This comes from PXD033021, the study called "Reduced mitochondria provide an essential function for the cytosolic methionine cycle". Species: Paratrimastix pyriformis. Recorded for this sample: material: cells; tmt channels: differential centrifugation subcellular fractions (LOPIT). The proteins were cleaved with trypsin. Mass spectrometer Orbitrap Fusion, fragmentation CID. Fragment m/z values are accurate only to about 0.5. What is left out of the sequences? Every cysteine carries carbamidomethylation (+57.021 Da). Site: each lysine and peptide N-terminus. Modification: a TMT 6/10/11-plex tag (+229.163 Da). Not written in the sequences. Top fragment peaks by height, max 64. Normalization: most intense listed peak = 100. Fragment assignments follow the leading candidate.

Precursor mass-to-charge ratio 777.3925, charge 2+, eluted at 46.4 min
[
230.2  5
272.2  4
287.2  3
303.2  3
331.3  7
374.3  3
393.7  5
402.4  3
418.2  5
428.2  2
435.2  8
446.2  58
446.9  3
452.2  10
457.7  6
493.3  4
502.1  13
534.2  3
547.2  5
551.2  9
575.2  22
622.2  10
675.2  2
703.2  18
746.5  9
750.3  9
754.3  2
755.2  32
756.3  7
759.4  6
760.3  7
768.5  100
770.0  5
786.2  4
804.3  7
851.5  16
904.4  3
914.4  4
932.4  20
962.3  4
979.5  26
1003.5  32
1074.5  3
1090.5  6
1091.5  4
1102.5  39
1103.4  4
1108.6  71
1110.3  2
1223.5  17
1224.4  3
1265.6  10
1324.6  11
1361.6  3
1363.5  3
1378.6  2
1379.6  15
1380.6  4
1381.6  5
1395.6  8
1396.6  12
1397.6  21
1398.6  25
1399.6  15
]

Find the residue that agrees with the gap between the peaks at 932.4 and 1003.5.
With a residue mass of 71.0, alanine (A) matches the gap of 71.1.

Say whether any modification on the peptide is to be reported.
None to report.

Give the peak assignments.
303.2,a1
331.3,b1
418.2,a2
428.2,b2-18
435.2,y3-17
446.2,b2
452.2,y3
534.2,y4-17
547.2,a3
551.2,y4
575.2,b3
622.2,y5
675.2,a4
703.2,b4
750.3,y6
768.5,prec-18^2+
804.3,b5
851.5,y7
914.4,b6-18
932.4,b6
979.5,y8
1003.5,b7
1074.5,a8
1090.5,y9-18
1102.5,b8
1103.4,b8 13C
1108.6,y9
1223.5,y10
1224.4,y10 13C
1265.6,b9
1361.6,b10-18
1379.6,b10
1380.6,b10 13C

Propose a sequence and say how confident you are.
TDEQTQAVYNR
Probability correct: 99%

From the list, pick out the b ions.
b1, b2, b3, b4, b5, b6, b7, b8, b9 and b10.

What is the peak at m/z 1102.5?
mz=1102.5; ion=b8; description=the first 8 residues (TDEQTQAV), charge 1+

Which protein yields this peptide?
Methylenetetrahydrofolate reductase 1 (PAPYR_5097, A0ABQ8UQQ9), residues 28 to 38.

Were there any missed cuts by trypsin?
None were missed.